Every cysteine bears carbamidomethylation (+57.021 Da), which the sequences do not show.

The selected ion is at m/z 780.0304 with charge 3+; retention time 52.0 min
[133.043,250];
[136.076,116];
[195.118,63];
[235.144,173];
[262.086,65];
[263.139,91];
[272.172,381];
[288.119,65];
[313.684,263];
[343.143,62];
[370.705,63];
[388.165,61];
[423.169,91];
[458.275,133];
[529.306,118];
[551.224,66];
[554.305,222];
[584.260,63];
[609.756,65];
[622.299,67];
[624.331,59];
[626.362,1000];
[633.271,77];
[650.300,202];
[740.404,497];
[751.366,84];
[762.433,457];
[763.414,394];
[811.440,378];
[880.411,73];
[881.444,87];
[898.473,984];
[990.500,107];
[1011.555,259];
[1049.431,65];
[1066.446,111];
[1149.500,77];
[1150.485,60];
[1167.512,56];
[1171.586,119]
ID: VYCNLETGETCISANPASVPR
Assignment confidence: 99%
Other candidates: nothing close
PTMs: only the fixed ones; Chemical formula: C97H156N28O35S2; Calculated mass: 2337.0729 Da; Precursor error: -1.5 ppm; Share of listed intensity explained: 77%; Bond coverage: 13 of 20; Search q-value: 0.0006; Measured neutral mass: 2337.069 Da; Order not fixed by the main ion series: V1-Y2, N4-L5, E6-E9, S18-V19, P20-R21
Peaks accounted for: imm C(cam) = 133.043 | imm Y = 136.076 | a(2) = 235.144 | int. TC = 262.086 | b(2) = 263.139 | y(2) = 272.172 | int. ETG = 288.119 | y(6)²⁺ = 313.684 | y(7)²⁺ = 370.705 | int. CNL = 388.165 | b(3) = 423.169 | y(4) = 458.275 | y(5) = 529.306 | int. YCNL = 551.224 | a(5) = 622.299 | y(6) = 626.362 | b(5)-NH3 = 633.271 | b(5) = 650.300 | y(7) = 740.404 | y(8) = 811.440 | y(9)-NH3 = 881.444 | y(9) = 898.473 | y(10) = 1011.555 | b(9)-NH3 = 1049.431 | b(9) = 1066.446 | b(10)-H2O = 1149.500 | y(11) = 1171.586

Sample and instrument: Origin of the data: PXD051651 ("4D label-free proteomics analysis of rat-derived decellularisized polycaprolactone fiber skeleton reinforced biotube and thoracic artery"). Taxon: Rattus norvegicus. Recorded for this sample: material: decellularized polycaprolactone fiber reinforced biotube. Digestion was done with trypsin. The fragmentation method was HCD, and the measurements were made on Orbitrap Fusion.